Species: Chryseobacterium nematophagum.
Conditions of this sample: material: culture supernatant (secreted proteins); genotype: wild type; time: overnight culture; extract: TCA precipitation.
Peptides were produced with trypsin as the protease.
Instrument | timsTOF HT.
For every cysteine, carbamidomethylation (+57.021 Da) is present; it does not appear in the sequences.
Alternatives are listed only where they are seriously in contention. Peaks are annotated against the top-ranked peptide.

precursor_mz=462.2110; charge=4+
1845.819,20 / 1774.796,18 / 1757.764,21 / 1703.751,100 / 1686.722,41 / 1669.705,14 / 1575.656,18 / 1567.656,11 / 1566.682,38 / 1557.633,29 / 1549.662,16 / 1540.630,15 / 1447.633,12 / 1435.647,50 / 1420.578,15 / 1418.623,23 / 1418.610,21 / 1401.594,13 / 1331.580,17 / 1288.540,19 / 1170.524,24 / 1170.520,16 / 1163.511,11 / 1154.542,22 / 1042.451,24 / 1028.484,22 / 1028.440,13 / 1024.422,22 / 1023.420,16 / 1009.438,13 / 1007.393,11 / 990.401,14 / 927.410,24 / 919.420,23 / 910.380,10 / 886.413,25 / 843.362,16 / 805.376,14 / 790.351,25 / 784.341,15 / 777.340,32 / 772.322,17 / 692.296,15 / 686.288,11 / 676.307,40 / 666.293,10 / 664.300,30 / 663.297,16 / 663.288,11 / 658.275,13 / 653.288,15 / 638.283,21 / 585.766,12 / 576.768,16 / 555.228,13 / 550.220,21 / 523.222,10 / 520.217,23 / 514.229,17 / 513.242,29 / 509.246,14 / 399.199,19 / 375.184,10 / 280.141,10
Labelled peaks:
399.199  y(3)
513.242  y(4)
676.307  y(5)
790.351  y(6)
927.410  y(7)
1154.542  y(9)
1435.647  y(12)
1566.682  y(13)
1703.751  y(14)
1774.796  y(15)
280.141  b(3)
692.296  b(7)
805.376  b(8)
919.420  b(9)
1170.524  b(11)
585.766  b(11)++
1447.633  b(13)
910.380  y(7)-NH3
1024.422  y(8)-NH3
1331.580  y(11)-NH3
666.293  y(11)-NH3++
1418.623  y(12)-NH3
1549.662  y(13)-NH3
1686.722  y(14)-NH3
1757.764  y(15)-NH3
1567.656  b(14)-NH3
784.341  b(14)-NH3++
664.300  a(7)
1845.819  prec
Proposed sequence: AAHMSGHLNHNYNHDK
How sure: almost certain, 99%
Elemental formula: C77H112N28O24S
Calculated monoisotopic mass: 1844.8125 Da
Mass error: +1.3 ppm
Explained intensity: 55%
Cleavages seen: 11 of 15
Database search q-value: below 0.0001
Neutral mass: 1844.815 Da